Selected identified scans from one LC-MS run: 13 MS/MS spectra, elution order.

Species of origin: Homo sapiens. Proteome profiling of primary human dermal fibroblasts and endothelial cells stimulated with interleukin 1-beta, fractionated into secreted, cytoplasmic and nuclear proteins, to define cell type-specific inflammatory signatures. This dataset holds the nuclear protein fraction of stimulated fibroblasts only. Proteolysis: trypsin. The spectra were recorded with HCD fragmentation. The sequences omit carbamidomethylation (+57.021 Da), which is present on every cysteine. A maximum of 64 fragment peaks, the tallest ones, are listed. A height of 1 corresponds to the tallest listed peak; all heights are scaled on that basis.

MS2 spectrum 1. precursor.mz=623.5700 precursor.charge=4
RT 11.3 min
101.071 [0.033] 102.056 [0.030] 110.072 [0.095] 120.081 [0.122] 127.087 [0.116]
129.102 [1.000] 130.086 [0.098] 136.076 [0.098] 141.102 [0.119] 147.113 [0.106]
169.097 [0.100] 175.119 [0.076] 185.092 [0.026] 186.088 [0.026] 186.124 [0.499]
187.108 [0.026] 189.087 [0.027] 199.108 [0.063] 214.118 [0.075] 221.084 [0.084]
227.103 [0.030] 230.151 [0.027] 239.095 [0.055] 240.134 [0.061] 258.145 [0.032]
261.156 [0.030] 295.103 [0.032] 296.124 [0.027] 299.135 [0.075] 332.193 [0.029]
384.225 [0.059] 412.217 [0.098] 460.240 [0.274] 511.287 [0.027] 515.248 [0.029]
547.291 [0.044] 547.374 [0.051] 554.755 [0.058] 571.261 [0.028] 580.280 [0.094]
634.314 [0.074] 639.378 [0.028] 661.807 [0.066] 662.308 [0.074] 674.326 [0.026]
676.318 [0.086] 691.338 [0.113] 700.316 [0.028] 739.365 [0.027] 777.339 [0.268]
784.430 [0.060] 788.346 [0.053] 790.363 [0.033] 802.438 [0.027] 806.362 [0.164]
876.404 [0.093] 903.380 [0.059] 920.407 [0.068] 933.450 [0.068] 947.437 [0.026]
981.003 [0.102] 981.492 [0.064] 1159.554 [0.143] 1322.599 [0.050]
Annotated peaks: y1 +K 147.113 | y4 +PSE 460.240 | y6 +SE 676.318 | y8 +KE 933.450 | y10 +PE 1159.554 | y10++ 580.280 | y11 +Y 1322.599 | y11++ 661.807 | y17++ 981.492 | b2 +NV 214.118 | b20+++ 739.365 | y1-H2O 129.102 | y1-NH3 130.086 | y2-H2O 258.145 | y7-NH3 788.346 | a2 186.124 | internal PEKESE 700.316 | imm E 102.056 | imm Y 136.076 | y11++ 13C 662.308
Ranked matches: {"NVSTKPSN(+0.98)IVKYPEKESEPSEK": 0.85}
Mods: deamidation on N8
Formula: C108H175N27O40
From protein: E3 ubiquitin-protein ligase RBBP6 (RBBP6, Q7Z6E9)
Position in protein: 1351-1372

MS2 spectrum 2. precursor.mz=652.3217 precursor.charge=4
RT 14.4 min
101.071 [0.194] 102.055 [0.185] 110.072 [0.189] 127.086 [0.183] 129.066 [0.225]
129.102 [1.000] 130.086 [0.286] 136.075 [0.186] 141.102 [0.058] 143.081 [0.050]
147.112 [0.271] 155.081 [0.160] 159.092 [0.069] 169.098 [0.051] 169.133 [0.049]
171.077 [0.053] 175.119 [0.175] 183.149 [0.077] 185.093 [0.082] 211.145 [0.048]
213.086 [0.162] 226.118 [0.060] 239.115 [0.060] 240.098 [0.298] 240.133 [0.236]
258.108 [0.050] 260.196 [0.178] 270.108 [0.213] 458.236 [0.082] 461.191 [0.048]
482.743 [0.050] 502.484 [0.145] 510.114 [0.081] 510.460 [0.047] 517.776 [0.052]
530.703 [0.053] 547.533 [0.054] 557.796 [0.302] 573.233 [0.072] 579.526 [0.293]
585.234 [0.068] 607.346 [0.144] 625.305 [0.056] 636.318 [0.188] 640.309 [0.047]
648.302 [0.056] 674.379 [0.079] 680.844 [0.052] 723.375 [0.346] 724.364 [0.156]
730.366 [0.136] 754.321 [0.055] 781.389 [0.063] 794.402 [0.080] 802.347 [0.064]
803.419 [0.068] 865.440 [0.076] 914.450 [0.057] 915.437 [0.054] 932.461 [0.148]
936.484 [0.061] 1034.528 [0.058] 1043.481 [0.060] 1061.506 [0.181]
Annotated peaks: y1 +K 147.112 | y2 +I 260.196 | y5 +ERE 674.379 | y6 +E 803.419 | y7 +E 932.461 | y8 +E 1061.506 | y10++ +PL 636.318 | y12++ +TS 730.366 | y1-H2O 129.102 | y1-NH3 130.086 | y7-H2O 914.450 | y7-NH3 915.437 | y8-H2O 1043.481 | b2-H2O 239.115 | b2-NH3 240.098 | b6-NH3 754.321 | a1 101.071 | imm E 102.055
Ranked matches: {"QQQEKEM(+15.99)KTTSPLEEEEREIK": 0.90}
Mods: oxidation on M7
Formula: C107H180N30O43S
From protein: Apoptotic chromatin condensation inducer in the nucleus (ACIN1, Q9UKV3)
Position in protein: 355-375

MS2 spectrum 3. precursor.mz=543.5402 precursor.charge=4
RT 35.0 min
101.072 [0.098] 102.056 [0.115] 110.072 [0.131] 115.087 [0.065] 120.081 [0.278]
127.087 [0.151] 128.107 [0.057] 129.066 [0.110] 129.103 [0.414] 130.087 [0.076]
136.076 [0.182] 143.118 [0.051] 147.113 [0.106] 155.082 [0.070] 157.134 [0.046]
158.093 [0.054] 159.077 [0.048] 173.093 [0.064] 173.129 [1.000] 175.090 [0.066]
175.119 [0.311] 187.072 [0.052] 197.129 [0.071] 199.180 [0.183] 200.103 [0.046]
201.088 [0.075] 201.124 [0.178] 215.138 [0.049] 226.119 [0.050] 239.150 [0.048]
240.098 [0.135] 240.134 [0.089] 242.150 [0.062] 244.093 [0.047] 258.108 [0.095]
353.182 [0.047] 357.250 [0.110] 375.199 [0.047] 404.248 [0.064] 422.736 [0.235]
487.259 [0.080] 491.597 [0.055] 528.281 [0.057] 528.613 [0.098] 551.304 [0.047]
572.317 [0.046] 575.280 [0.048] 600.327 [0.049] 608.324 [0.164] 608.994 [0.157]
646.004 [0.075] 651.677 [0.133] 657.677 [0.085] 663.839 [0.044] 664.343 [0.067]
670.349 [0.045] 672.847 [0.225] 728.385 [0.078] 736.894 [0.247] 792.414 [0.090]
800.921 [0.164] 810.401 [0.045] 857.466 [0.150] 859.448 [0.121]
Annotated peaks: y1 +R 175.119 | y3 +AE 375.199 | y5 +AE 575.280 | y7++ +LR 422.736 | y8++ +E 487.259 | y9++ +K 551.304 | y10++ +N 608.324 | y11++ +E 672.847 | y12++ +K 736.894 | y12+++ 491.597 | y13++ +Q 800.921 | y14++ +L 857.466 | y16+++ +EQ 657.677 | b2 +SL 201.124 | b11++ 664.343 | y1-NH3 158.093 | y11-H2O++ 663.839 | y12-NH3++ 728.385 | y13-NH3++ 792.414 | a2 173.129 | internal AE-CO 173.093 | internal AE 201.088 | internal EQ-H2O 240.098 | internal QL 242.150 | internal EN 244.093 | internal EQ 258.108 | imm Q 101.072 | imm E 102.056
Ranked matches: {"SLEQLQKENKELRAEAER": 0.99}
Mods: none
Formula: C90H155N29O33
From protein: Nuclear mitotic apparatus protein 1 (NUMA1, Q14980)
Position in protein: 1637-1654

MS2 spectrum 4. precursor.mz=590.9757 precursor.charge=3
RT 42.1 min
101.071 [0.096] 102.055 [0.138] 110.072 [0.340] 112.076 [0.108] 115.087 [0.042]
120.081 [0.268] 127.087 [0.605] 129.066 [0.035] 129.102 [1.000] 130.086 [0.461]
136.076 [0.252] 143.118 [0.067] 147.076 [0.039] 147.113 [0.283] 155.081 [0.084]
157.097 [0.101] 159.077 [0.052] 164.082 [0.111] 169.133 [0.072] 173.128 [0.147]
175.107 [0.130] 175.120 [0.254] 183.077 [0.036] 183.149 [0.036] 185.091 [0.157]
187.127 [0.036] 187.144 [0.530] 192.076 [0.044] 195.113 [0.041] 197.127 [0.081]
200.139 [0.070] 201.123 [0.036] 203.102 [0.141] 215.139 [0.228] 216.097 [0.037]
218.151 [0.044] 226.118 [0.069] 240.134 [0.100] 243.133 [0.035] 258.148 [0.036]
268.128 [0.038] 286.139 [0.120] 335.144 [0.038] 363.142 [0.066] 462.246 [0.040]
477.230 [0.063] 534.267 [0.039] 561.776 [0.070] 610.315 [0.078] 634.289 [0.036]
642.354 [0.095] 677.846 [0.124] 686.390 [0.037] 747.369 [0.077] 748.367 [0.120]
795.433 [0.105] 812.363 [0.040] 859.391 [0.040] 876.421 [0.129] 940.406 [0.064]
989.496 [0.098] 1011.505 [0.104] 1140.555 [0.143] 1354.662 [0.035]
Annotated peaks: y1 +K 147.113 | y2 +A 218.151 | y6 610.315 | y8 +GK 795.433 | y10 +SE 1011.505 | y11 +E 1140.555 | y13 +TI 1354.662 | y13++ 677.846 | b2 +TT 203.102 | y1-H2O 129.102 | y1-NH3 130.086 | y2-H2O 200.139 | y2-NH3 201.123 | y11-H2O++ 561.776 | b2-H2O 185.091 | b3-H2O 286.139 | a2 175.107 | imm E 102.055 | imm F 120.081
Ranked matches: {"TTTITIESEGKGSTFAK": 0.99}
Mods: none
Formula: C76H127N19O29
From protein: Chromodomain-helicase-DNA-binding protein 8 (CHD8, Q9HCK8)
Position in protein: 1338-1354

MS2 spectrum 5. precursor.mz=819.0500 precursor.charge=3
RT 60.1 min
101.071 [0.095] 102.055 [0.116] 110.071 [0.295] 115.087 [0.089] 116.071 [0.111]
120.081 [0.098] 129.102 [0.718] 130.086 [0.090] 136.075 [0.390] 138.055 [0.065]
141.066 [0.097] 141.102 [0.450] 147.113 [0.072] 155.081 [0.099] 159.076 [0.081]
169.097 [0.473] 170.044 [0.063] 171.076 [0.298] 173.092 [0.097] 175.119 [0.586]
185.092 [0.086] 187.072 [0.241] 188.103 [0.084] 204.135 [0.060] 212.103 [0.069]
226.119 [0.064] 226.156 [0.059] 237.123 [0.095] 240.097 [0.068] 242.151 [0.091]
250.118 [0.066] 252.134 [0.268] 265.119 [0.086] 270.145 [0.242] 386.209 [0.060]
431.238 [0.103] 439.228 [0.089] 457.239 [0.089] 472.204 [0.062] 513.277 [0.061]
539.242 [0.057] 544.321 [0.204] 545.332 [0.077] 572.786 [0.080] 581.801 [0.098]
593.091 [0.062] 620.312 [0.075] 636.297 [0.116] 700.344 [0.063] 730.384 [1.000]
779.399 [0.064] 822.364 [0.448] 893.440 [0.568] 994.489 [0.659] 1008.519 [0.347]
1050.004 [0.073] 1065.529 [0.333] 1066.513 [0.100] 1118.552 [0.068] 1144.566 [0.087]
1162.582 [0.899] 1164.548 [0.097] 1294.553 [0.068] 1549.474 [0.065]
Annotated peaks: y1 +R 175.119 | y3 +QQ 431.238 | y4 +L 544.321 | y6 +GE 730.384 | y7 +Y 893.440 | y8 +T 994.489 | y9 +A 1065.529 | y10 +P 1162.582 | y10++ 581.801 | b2 +AD 187.072 | b4 +AK 386.209 | b5 +A 457.239 | b6 +Y 620.312 | b8 +SD 822.364 | y10-H2O 1144.566 | y10-H2O++ 572.786 | b3-H2O 240.097 | b4-NH3++ 185.092 | b5-H2O 439.228 | a2 159.076 | internal PA-CO 141.102 | internal AT-H2O 155.081 | internal PA 169.097 | internal AT 173.092 | internal TY-CO 237.123 | internal LQ 242.151 | internal PAT-H2O 252.134 | internal TY 265.119 | internal PAT 270.145 | internal PSTGE 472.204 | imm Q 101.071 | imm E 102.055 | imm Y 136.075
Ranked matches: {"ADAKAYSDPSTGEPATYGELQQR": 0.99}
Mods: none
Formula: C104H159N29O40
From protein: Plectin (PLEC, Q15149)
Position in protein: 3313-3335

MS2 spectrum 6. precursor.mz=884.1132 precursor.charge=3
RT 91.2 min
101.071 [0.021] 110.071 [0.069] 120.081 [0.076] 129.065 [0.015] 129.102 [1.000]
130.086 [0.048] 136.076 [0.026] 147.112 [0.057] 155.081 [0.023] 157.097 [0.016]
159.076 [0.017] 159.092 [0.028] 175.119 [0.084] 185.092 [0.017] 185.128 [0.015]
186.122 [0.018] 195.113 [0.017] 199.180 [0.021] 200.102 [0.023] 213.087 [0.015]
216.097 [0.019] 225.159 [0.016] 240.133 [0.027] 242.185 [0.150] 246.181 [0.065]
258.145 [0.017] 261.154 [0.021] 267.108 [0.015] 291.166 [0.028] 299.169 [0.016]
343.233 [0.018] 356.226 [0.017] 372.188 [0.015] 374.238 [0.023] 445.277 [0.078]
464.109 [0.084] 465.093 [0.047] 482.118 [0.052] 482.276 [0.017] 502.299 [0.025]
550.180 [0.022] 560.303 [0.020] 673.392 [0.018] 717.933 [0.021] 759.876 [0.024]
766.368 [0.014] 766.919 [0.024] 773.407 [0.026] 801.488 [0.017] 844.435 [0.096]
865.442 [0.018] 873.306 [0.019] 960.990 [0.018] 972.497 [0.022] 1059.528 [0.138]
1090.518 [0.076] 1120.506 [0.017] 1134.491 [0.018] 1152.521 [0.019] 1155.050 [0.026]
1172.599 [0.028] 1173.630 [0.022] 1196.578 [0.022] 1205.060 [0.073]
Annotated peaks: y1 +K 147.112 | y2 +V 246.181 | y3 +Q 374.238 | y4 +A 445.277 | y5 +D 560.303 | y6 +L 673.392 | y7 +K 801.488 | y21++ 1205.060 | b2 +LK 242.185 | b3 +T 343.233 | b8 844.435 | y1-H2O 129.102 | y1-NH3 130.086 | y3-H2O 356.226 | y10-NH3 1172.599 | b2-NH3 225.159 | internal AQV 299.169 | imm Q 101.071
Ranked matches: {"LKTEGSDLCDRVSEMQKLDAQVK": 0.90}
Mods: only the fixed ones
Formula: C109H188N32O40S2
From protein: Dolichyl-diphosphooligosaccharide--protein glycosyltransferase subunit 1 (RPN1, P04843)
Position in protein: 537-559

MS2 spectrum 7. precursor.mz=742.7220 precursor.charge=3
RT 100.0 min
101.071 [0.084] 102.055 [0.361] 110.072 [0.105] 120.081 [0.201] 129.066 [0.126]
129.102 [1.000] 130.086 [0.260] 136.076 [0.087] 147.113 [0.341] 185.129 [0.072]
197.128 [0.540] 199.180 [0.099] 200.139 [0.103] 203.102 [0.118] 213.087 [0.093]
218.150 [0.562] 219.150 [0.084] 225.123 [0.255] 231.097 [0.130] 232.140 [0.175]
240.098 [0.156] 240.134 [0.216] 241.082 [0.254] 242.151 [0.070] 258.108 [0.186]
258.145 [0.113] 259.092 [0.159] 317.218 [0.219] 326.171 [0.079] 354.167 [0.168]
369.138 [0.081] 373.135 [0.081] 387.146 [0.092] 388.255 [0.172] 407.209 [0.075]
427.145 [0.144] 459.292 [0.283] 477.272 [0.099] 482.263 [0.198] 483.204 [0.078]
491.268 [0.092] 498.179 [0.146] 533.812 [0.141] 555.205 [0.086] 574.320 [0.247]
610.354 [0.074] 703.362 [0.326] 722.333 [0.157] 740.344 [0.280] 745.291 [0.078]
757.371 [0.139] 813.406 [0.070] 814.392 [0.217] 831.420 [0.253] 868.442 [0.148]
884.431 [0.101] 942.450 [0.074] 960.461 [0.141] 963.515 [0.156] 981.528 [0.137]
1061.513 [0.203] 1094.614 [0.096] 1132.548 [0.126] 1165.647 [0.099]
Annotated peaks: y1 +K 147.113 | y2 +A 218.150 | y3 +V 317.218 | y4 +A 388.255 | y5 +A 459.292 | y6 +D 574.320 | y7 +E 703.362 | y8 +Q 831.420 | y9 +E 960.461 | y10 +T 1061.513 | y11 +A 1132.548 | b2 +(-17.03)-QL 225.123 | b3 +E 354.167 | b4 +E 483.204 | b6 +KE 740.344 | b7 +K 868.442 | b8 +L 981.528 | b8++ 491.268 | b9 +L 1094.614 | b10 +A 1165.647 | b15++ 884.431 | y1-H2O 129.102 | y1-NH3 130.086 | y2-H2O 200.139 | y8-H2O 813.406 | y8-NH3 814.392 | y8-H2O++ 407.209 | y9-H2O 942.450 | b6-H2O 722.333 | b8-H2O 963.515 | b8-H2O++ 482.263 | a2 197.128 | a3 326.171 | internal LA 185.129 | internal TE-CO 203.102 | internal TE-H2O 213.087 | internal TE 231.097 | internal EQ-H2O 240.098 | internal EK-H2O 240.134 | internal EE-H2O 241.082 | internal AAV 242.151 | internal EQ 258.108 | internal EK 258.145 | internal EE 259.092 | internal QED 373.135 | imm Q 101.071 | imm E 102.055
Ranked matches: {"(-17.03)-QLEEKEKLLATEQEDAAVAK": 0.99}
Mods: cyclisation to pyroglutamate on the N-terminus
Formula: C96H160N24O36
From protein: Ribosome-binding protein 1 (RRBP1, Q9P2E9)
Position in protein: 701-720

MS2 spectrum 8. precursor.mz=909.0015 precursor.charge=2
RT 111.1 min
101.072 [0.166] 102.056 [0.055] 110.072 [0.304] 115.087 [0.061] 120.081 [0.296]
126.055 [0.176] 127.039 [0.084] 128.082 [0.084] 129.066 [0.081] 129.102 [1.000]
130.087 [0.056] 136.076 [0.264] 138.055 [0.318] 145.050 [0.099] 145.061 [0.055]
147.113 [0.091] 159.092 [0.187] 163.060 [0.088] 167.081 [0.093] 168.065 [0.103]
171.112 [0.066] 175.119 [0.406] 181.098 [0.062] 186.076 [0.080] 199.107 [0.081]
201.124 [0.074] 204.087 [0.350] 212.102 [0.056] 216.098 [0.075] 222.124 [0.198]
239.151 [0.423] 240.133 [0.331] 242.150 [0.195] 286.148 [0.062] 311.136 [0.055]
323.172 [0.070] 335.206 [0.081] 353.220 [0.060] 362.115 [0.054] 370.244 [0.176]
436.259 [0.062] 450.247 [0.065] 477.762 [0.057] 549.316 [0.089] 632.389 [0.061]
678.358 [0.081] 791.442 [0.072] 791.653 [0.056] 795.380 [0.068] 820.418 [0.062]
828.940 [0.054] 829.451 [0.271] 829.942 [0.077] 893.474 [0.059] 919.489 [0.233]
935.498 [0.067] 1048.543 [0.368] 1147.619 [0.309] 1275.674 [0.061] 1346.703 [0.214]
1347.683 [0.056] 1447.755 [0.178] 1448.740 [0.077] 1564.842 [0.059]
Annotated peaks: y1 +R 175.119 | y3 +FQ 450.247 | y4 +V 549.316 | y5 +E 678.358 | y6 +L 791.442 | y8 +EQ 1048.543 | y9 +V 1147.619 | y10 +Q 1275.674 | y11 +A 1346.703 | y12 +T 1447.755 | b3 +QKL 370.244 | y2-NH3 286.148 | b2-H2O 239.151 | b2-NH3 240.133 | b3-NH3 353.220 | a1 101.072 | imm E 102.056 | imm F 120.081
Ranked matches: {"QKLTAQVEQLEVFQR": 0.99}
Mods: none
Formula: C80H133N23O25
From protein: Nuclear mitotic apparatus protein 1 (NUMA1, Q14980)
Position in protein: 1531-1545

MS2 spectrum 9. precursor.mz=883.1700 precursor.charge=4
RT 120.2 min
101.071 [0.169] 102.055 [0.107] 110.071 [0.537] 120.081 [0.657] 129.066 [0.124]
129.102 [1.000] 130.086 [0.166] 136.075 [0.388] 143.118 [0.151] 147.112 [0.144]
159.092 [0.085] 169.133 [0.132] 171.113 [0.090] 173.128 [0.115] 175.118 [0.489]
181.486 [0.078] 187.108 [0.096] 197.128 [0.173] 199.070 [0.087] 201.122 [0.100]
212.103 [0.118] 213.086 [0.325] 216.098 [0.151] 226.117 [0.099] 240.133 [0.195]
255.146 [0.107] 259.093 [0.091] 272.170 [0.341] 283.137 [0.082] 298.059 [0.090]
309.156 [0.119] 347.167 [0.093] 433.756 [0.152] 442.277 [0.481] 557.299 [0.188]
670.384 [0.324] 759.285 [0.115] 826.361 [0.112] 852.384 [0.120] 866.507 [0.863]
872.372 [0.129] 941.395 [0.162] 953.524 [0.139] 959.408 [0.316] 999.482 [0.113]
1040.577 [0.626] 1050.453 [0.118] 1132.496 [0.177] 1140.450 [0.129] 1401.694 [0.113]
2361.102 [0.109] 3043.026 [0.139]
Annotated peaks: y1 +R 175.118 | y2 +P 272.170 | y4 +AV 442.277 | y5 +D 557.299 | y6 +L 670.384 | y8 +PV 866.507 | y8++ 433.756 | y9 +S 953.524 | y10 +S 1040.577 | b8 759.285 | b9 +L 872.372 | b10 +S 959.408 | y2-NH3 255.146 | b10-H2O 941.395 | internal AG 129.066 | internal AV-CO 143.118 | internal PV-CO 169.133 | internal AV 171.113 | internal LS-CO 173.128 | internal PV 197.128 | internal LS 201.122 | internal PD 213.086 | internal QS 216.098 | imm Q 101.071 | imm E 102.055 | imm H 110.071
Ranked matches: {"SSGHSSSELSPDAVEKAGM(+15.99)SSNQSISSPVLDAVPR": 0.90}
Mods: oxidation on M19
Formula: C144H237N43O58S
From protein: Serine/arginine repetitive matrix protein 2 (SRRM2, Q9UQ35)
Position in protein: 1378-1412

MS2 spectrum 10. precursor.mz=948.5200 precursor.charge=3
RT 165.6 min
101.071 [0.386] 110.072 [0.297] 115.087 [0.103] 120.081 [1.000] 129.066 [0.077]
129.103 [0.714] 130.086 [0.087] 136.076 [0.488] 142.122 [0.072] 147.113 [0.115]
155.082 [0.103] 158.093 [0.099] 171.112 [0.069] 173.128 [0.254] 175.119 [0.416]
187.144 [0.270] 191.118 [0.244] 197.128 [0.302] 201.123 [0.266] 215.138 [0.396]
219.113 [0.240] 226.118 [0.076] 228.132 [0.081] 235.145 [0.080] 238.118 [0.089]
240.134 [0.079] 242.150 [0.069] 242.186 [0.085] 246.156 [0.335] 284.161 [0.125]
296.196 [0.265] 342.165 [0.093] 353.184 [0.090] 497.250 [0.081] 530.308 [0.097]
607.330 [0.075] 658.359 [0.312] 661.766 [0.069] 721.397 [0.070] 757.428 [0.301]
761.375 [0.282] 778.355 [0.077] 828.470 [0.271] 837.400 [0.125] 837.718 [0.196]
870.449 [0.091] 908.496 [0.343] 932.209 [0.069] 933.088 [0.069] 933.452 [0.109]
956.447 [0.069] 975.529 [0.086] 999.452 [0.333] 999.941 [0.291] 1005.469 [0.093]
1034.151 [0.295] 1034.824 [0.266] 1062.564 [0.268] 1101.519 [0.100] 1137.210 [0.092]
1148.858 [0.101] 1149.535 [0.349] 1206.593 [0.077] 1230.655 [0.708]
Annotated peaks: y1 +R 175.119 | y2 +A 246.156 | y5 +LNG 530.308 | y6 +Q 658.359 | y7 +V 757.428 | y8 +A 828.470 | y9 +F 975.529 | y10 +S 1062.564 | y12 +PA 1230.655 | b2 +LT 215.138 | y1-NH3 158.093 | b2-H2O 197.128 | b3-H2O 296.196 | a2 187.144 | imm Q 101.071 | imm F 120.081
Ranked matches: {"LTVTSLQETGLKVNQPASFAVQLNGAR selected as M+1": 0.90}
Mods: none
Formula: C124H208N36O40
From protein: Filamin-C (FLNC, Q14315)
Position in protein: 2411-2437

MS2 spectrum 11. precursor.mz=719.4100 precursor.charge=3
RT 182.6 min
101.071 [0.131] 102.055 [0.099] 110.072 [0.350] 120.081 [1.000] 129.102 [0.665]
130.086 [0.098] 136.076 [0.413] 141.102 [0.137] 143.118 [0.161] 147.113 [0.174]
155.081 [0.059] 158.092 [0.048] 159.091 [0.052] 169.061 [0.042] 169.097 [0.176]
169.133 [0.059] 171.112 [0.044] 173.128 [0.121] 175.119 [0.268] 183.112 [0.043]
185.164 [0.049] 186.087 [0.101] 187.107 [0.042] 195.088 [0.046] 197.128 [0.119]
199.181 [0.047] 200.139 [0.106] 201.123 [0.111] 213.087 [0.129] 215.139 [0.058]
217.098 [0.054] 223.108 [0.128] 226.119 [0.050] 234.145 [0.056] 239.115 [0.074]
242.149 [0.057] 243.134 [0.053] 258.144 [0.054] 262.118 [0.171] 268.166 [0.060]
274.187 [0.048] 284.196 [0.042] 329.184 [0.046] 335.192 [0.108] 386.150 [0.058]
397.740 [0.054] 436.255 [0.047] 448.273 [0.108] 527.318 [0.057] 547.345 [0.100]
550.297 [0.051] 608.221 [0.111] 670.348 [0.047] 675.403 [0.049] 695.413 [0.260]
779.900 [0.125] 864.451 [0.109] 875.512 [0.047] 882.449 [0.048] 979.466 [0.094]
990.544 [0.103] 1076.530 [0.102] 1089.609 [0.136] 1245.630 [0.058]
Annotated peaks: y1 +K 147.113 | y2 +S 234.145 | y3 +T 335.192 | y4 +L 448.273 | y5 +V 547.345 | y6 +Q 675.403 | y8 +SI 875.512 | y9 +N(+0.98) 990.544 | y10 +V 1089.609 | b2 +VA 171.112 | b5 +KVE 527.318 | b7 +PA 695.413 | b8++ +V 397.740 | y1-H2O 129.102 | y1-NH3 130.086 | b3-H2O++ 141.102 | a2 143.118 | internal AVS 258.144 | internal PAV 268.166 | internal SIQ 329.184 | imm Q 101.071 | imm E 102.055
Ranked matches: {"VAKVEPAVSSVVN(+0.98)SIQVLTSK": 0.99}
Mods: deamidation on N13
Formula: C95H166N24O32
From protein: Ribosome-binding protein 1 (RRBP1, Q9P2E9)
Position in protein: 146-166

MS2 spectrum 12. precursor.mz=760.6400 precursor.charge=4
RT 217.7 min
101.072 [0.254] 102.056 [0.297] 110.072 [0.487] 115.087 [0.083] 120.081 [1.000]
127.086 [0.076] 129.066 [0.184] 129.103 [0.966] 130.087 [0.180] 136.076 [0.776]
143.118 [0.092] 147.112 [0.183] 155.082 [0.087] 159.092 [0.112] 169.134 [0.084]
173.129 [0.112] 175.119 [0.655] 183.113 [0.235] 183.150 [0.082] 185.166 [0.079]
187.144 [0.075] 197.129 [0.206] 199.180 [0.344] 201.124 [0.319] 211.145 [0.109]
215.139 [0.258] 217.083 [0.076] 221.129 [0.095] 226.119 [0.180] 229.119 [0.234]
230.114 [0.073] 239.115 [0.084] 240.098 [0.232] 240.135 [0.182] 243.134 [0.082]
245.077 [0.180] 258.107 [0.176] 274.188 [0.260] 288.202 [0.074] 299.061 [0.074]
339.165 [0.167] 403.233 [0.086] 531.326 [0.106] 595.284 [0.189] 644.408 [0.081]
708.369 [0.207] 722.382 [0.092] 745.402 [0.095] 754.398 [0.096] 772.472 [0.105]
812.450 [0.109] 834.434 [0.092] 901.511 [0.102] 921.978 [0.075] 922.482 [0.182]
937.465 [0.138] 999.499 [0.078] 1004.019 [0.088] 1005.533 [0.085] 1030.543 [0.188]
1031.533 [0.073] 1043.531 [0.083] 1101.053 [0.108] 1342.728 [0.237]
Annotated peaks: y1 +R 175.119 | y2 +V 274.188 | y3 +E 403.233 | y4 +K 531.326 | y5 +L 644.408 | y6 +Q 772.472 | y7 +E 901.511 | y8 +E 1030.543 | y11 +AQL 1342.728 | y15++ 922.482 | y17++ +EL 1043.531 | y18++ +D 1101.053 | b2-H2O 239.115 | b2-NH3 240.098 | b3-NH3 339.165 | b5-H2O 595.284 | b6-H2O 708.369 | b8-NH3 937.465 | a1 101.072 | imm E 102.056
Ranked matches: {"QQVQELLDELDEQ(+0.98)KAQLEEQLKEVR": 0.90, "QQVQELLDELDEQKAQ(+0.98)LEEQLKEVR": 0.05}
The peaks do not settle the modification site.
Mods: deamidation on Q13
Formula: C129H215N35O49
From protein: Epidermal growth factor receptor substrate 15 (EPS15, P42566)
Position in protein: 392-416

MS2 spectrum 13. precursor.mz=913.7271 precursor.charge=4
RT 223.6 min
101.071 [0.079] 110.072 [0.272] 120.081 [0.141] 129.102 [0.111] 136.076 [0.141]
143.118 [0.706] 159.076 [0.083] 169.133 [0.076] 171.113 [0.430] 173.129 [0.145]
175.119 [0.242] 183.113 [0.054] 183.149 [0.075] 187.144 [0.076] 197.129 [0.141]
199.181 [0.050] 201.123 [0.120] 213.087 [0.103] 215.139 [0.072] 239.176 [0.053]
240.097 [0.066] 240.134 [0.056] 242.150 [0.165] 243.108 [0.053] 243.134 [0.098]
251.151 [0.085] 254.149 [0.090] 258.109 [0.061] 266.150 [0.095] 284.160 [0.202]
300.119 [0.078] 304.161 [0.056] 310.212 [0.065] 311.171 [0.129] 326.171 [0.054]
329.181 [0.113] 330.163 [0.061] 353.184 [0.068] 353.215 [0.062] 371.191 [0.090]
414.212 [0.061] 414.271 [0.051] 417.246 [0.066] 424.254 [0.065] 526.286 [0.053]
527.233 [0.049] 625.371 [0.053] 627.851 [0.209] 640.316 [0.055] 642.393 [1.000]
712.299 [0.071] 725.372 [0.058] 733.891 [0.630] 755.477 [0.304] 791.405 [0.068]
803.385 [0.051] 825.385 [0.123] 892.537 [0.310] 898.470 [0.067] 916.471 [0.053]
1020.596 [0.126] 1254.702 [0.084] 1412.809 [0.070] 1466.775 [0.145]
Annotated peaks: y1 +R 175.119 | y2 +E 304.161 | y3 +L 417.246 | y5 +PK 642.393 | y6 +L 755.477 | y7 +H 892.537 | y8 +Q 1020.596 | y10 +SF 1254.702 | y10++ 627.851 | y12 +PD 1466.775 | y12++ 733.891 | y13++ +D 791.405 | y15++ +TL 898.470 | b2 +GL 171.113 | b3 +A 242.150 | b4 +S 329.181 | y5-NH3 625.371 | y12-NH3++ 725.372 | b4-H2O 311.171 | b5-H2O 424.254 | a2 143.118 | internal AS 159.076 | internal SL-CO 173.129 | internal SL-H2O 183.113 | internal TL-CO 187.144 | internal TL-H2O 197.129 | internal SL 201.123 | internal DP 213.087 | internal TL 215.139 | internal EQ-H2O 240.097 | internal NQ 243.108 | internal LE 243.134 | internal LH 251.151 | internal EQ 258.109 | internal PDS 300.119 | internal LDP 326.171 | internal LEQ-H2O 353.184 | internal LEQ 371.191 | internal YLH 414.212 | internal HFNQ 527.233 | imm Q 101.071 | imm H 110.072 | imm F 120.081 | imm Y 136.076
Ranked matches: {"GLASLEQLYLHFNQIETLDPDSFQHLPKLER": 0.90}
Mods: none
Formula: C166H255N43O50
From protein: Peroxidasin homolog (PXDN, Q92626)
Position in protein: 132-162